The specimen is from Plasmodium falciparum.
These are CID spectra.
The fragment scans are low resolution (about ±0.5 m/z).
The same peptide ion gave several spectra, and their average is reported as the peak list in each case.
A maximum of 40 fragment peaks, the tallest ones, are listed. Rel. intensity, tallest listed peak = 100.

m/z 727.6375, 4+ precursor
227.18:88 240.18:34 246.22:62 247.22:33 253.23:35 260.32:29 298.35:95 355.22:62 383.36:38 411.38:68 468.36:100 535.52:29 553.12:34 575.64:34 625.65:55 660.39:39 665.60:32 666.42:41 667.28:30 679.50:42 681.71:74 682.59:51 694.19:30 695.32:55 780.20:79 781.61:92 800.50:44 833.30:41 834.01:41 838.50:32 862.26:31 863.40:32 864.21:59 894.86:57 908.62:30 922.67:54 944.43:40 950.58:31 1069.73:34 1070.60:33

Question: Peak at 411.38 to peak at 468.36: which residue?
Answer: Subtraction gives 56.98, which matches the residue mass of glycine (G) (57.02).

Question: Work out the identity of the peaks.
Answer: 908.62 -> y8; 780.20 -> y14^2; 863.40 -> y15^2; 833.30 -> y23^3; 227.18 -> b2; 298.35 -> b3; 411.38 -> b4; 468.36 -> b5; 666.42 -> b7; 922.67 -> b10; 1069.73 -> b11; 535.52 -> b11^2; 944.43 -> b18^2

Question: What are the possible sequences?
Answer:
1. IIALGPTGAQFLS[Phospho]PVIVEIPHFASHGR	firm